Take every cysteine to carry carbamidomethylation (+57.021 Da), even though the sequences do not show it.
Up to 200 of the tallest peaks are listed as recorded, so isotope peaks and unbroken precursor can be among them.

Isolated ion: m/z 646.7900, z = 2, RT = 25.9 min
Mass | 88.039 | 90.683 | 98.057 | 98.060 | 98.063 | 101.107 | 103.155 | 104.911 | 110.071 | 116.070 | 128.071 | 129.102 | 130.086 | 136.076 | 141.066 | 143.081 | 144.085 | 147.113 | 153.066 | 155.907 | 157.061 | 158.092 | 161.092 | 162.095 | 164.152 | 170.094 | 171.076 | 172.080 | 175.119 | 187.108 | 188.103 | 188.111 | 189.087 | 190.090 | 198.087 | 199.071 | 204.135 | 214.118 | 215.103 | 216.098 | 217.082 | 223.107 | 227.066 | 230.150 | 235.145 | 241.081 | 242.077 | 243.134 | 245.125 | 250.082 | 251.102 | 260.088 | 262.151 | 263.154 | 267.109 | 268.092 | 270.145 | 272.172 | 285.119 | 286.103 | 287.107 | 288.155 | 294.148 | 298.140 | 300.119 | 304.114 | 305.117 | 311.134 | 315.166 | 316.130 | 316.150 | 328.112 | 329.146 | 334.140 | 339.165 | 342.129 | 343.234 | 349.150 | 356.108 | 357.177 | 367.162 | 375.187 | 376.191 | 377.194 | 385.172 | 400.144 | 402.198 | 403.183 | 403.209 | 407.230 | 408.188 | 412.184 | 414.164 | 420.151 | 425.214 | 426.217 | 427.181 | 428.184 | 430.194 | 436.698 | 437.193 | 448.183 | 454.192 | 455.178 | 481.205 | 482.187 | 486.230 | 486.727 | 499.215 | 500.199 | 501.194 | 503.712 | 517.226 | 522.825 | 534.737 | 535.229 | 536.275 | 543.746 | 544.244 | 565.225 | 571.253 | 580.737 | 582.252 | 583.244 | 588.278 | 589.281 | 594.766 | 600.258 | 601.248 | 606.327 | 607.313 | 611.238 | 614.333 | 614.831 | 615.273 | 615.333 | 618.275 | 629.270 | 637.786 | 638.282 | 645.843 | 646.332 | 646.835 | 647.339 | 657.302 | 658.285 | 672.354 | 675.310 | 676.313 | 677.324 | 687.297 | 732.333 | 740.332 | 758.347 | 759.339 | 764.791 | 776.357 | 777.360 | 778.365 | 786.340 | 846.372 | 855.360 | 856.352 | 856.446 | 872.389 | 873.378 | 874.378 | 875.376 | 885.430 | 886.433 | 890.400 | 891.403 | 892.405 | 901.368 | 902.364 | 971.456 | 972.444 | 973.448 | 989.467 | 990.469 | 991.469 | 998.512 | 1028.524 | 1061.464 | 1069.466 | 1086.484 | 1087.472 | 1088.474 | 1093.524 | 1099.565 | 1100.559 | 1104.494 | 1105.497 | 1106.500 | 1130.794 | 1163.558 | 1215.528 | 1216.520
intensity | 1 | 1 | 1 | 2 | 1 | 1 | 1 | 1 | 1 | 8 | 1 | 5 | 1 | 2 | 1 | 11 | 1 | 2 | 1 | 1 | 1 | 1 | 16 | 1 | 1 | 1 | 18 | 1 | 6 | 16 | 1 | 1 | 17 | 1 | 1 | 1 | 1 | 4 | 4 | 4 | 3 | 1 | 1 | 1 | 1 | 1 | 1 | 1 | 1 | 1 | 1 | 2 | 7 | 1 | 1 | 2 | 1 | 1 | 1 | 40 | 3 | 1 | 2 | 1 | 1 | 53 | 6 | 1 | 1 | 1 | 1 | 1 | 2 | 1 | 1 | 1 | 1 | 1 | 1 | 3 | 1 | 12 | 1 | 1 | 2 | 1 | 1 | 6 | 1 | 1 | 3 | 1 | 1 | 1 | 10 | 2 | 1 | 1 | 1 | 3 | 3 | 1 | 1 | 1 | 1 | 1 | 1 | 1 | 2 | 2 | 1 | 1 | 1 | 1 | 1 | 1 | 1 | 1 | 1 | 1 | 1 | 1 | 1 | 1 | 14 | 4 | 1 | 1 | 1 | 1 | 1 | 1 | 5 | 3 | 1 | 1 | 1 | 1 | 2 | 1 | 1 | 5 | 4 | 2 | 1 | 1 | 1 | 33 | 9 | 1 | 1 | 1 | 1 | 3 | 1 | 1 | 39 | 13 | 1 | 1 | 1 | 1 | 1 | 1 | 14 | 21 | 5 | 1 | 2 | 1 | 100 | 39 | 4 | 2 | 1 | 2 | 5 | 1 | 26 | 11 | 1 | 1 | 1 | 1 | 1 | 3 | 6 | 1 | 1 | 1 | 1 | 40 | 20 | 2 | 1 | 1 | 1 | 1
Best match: STDVNTSYYSR (prob. 0.99)
Elemental formula: C54H81N15O22
Precursor mass error: -2.0 ppm
Cleavages seen: 9 of 10
Precursor neutral mass: 1291.565 Da
Order not shown by the fragments: S1-T2
Annotation:
175.12 → y1
262.15 → y2
425.21 → y3
588.28 → y4
675.31 → y5
776.36 → y6
890.40 → y7
989.47 → y8
1104.49 → y9
189.09 → b2
304.11 → b3
403.18 → b4
517.23 → b5
618.28 → b6
158.09 → y1-NH3
245.13 → y2-NH3
408.19 → y3-NH3
571.25 → y4-NH3
657.30 → y5-H2O
658.29 → y5-NH3
758.35 → y6-H2O
872.39 → y7-H2O
873.38 → y7-NH3
436.70 → y7-H2O²⁺
437.19 → y7-NH3²⁺
971.46 → y8-H2O
972.44 → y8-NH3
486.23 → y8-H2O²⁺
486.73 → y8-NH3²⁺
1086.48 → y9-H2O
1087.47 → y9-NH3
543.75 → y9-H2O²⁺
594.77 → y10-NH3²⁺
171.08 → b2-H2O
286.10 → b3-H2O
385.17 → b4-H2O
499.22 → b5-H2O
500.20 → b5-NH3
600.26 → b6-H2O
601.25 → b6-NH3
687.30 → b7-H2O
161.09 → a2
375.19 → a4
637.79 → p-H2O²⁺
187.11 → internal-DV-CO
188.10 → internal-NT-CO
198.09 → internal-NT-H2O
199.07 → internal-TD-H2O
214.12 → internal-VN
215.10 → internal-DV
216.10 → internal-NT
217.08 → internal-TD
223.11 → internal-SY-CO
251.10 → internal-SY
298.14 → internal-TDV-H2O
315.17 → internal-VNT
316.15 → internal-TDV
329.15 → internal-DVN
402.20 → internal-VNTS
414.16 → internal-SYY
430.19 → internal-TDVN
501.19 → internal-SYYS
88.04 → imm D
136.08 → imm Y
162.10 → a2+i
172.08 → b2-H2O+i
188.11 → internal-DV-CO+i
190.09 → b2+i
263.15 → y2+i
287.11 → b3-H2O+i
305.12 → b3+i
376.19 → a4+i
377.19 → a4+2i
426.22 → y3+i
544.24 → y9-H2O²⁺+i
589.28 → y4+i
638.28 → p-H2O²⁺+i
676.31 → y5+i
777.36 → y6+i
778.37 → y6+2i
874.38 → y7-NH3+i
875.38 → y7-NH3+2i
891.40 → y7+i
892.41 → y7+2i
973.45 → y8-NH3+i
990.47 → y8+i
991.47 → y8+2i
1088.47 → y9-NH3+i
1105.50 → y9+i
1106.50 → y9+2i
Probably co-isolated: KANELEAEIM[Oxidation]K [z=2] - y1 147.11, y2 294.15, y3 407.23, y4 536.28, y5 607.31, b8 885.43, b9 998.51, y10 1163.56

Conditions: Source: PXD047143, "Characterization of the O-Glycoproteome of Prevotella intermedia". Sample source (organism): Prevotella intermedia ATCC 25611 = DSM 20706. The sample: strain: ATCC 25611. Enzymatic digestion was performed using trypsin. The peptides were measured on Orbitrap Fusion Lumos.